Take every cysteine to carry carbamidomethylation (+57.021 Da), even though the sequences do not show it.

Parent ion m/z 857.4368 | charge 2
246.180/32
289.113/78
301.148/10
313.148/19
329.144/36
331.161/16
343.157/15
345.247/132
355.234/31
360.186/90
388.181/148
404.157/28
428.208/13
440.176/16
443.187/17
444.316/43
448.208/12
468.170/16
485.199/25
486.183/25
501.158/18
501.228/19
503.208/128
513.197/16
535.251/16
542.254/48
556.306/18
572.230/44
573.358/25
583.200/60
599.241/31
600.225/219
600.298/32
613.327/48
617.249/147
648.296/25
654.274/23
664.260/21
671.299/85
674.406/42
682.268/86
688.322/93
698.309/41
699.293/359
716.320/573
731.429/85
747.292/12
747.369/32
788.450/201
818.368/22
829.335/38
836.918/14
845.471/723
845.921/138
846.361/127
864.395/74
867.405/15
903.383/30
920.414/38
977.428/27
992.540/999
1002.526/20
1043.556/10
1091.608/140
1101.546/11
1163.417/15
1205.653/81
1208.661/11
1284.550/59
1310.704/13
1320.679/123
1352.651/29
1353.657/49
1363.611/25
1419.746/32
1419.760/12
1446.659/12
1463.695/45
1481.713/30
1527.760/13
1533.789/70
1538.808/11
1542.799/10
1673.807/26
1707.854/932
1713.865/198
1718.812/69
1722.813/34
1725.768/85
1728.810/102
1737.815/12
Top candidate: AGM(+15.99)QPGLTMVVGPPGTGK (good, 85%) or other (speculative, 15%)
Molecular formula: C73H124N20O23S2 | Calculated mass: 1712.8590 Da | Share of listed intensity explained: 4% | Cleavages seen: 5 of 17 | Source protein: RNA helicase aquarius (Aqr, Q8CFQ3) | Protein's organism: Mus musculus | Precursor neutral mass: 1712.859 Da
Fragment annotation:
556.306 y(6)
613.327 y(7)
1043.556 y(11)
1310.704 y(14)
404.157 b(4)
1101.546 b(11)
1352.651 b(14)
1713.865 precursor

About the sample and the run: Organism(s): Mus musculus. The protein sample was treated with trypsin for digestion. These spectra were measured on timsTOF Pro 2. These are deconvoluted peaks, so an ion of higher charge, the precursor included, can appear at its 1+ m/z.